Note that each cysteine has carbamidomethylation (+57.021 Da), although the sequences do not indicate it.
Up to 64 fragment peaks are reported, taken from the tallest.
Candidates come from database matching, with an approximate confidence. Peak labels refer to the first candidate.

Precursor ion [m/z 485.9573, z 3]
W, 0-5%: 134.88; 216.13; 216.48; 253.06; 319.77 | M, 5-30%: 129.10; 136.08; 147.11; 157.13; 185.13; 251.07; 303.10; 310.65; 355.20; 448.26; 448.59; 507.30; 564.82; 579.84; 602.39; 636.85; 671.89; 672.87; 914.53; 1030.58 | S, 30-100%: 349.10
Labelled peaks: y1 at 147.11, y6 at 602.39, y9 at 1030.58, y10^2+ at 579.84, y12^2+ at 671.89, y12^3+ at 448.26, y1-H2O at 129.10, y12^3+ isotope at 448.59
Assignment: IPSKWLESGVIVK
Estimated confidence: 90%
PTMs: none
Theoretical neutral mass: 1454.8497 Da
Backbone bonds with an ion: 5 of 12
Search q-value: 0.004
Taxon: Mycolicibacterium smegmatis
Neutral mass: 1454.850 Da

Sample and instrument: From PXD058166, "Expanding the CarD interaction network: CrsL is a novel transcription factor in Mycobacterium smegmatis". In terms of species, the sample is from Mycolicibacterium smegmatis. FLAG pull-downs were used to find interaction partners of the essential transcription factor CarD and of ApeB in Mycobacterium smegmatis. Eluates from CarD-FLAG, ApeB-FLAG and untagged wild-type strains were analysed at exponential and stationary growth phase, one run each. Proteins were cut into peptides with trypsin. Note that the data were acquired on Orbitrap Fusion Lumos with HCD fragmentation.